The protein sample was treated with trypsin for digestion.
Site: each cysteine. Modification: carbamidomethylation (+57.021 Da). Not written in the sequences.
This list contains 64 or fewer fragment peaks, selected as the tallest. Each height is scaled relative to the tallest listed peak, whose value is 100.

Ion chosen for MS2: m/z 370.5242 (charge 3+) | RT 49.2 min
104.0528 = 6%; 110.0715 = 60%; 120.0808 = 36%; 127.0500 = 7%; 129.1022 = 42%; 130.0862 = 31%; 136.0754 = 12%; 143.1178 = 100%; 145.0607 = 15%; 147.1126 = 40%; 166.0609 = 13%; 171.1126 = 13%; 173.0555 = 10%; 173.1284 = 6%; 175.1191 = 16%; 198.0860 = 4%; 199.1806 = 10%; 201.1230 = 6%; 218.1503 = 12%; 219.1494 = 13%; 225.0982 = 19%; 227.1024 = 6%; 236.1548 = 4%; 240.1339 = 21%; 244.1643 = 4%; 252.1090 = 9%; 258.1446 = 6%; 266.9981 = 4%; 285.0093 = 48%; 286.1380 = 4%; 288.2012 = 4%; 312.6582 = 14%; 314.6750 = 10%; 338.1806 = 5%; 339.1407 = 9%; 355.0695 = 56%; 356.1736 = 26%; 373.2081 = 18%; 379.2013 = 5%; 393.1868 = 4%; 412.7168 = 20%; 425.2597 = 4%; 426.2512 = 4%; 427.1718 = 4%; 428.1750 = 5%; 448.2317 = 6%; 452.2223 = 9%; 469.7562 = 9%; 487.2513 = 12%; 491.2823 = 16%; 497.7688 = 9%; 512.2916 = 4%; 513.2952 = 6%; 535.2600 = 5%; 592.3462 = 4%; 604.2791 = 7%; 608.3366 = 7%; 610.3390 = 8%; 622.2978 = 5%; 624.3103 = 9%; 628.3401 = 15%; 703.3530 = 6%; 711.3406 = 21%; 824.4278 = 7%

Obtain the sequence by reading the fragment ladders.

At charge 3+, a precursor m/z of 370.5242 gives a neutral mass of 1108.551 Da.

The y series goes from the C-terminus, and its starting value is water plus a proton (19.018):
y1 147.1126: +128.0948 = K
y3 373.2081: +226.0955 = a mass that would fit E + P
y4 487.2513: +114.0432 = N
y5 624.3103: +137.0590 = H
y6 711.3406: +87.0303 = S
y7 824.4278: +113.0872 = L/I
Delta (MH+ - last y): 285.13 = a mass that would fit E + R, or V + W

b ions read from the N-terminal end; the starting point is a proton (1.007):
b2 173.0555: +172.0482 = a mass that would fit D + G
b3 286.1380: +113.0825 = L/I

What the steps support is <172.0482>LLSHN<226.0955>K; they leave the rest open. L is written for L/I.

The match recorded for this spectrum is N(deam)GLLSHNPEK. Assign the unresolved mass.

172.0482 = N(deam)G (calculated 172.048)
226.0955 = PE (calculated 226.095)
Peptide mass: 1108.551 Da (calculated).

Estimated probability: 99%
Peaks accounted for:
| m/z | ion |
|---|---|
| 110.0715 | immonium H |
| 129.1022 | y1-H2O |
| 147.1126 | y1 |
| 130.0862 | y1-NH3 |
| 356.1736 | y6²⁺ |
| 711.3406 | y6 |
| 412.7168 | y7²⁺ |
| 373.2081 | y3 |
| 145.0607 | a2 |
| 312.6582 | y5²⁺ |
| 487.2513 | y4 |
| 173.0555 | b2 |
| 624.3103 | y5 |
| 339.1407 | internal SHN |
| 452.2223 | internal LSHN |
| 497.7688 | y9²⁺ |
| 824.4278 | y7 |
| 258.1446 | a3 |
| 338.1806 | internal LSH |
| 286.1380 | b3 |